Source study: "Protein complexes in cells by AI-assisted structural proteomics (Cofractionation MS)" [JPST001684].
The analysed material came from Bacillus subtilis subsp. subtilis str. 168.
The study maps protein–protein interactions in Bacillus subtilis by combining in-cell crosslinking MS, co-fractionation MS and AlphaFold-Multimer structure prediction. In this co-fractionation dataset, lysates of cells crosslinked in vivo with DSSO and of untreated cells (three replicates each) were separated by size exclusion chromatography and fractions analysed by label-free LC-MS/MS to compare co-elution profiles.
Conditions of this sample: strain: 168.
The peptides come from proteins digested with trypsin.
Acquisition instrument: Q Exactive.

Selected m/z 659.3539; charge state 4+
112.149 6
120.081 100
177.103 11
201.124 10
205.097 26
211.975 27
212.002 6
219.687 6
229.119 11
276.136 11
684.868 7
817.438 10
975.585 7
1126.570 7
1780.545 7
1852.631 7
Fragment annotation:
  120.081 imm(F)
  205.097 b2
  276.136 b3
  177.103 a2
  229.119 int. VE
  201.124 int. IS
  817.438 y7
Plausible peptides:
1) FGAFVEIFSGKDGLVHISELALER - 0.60
Precursor neutral mass: 2633.386 Da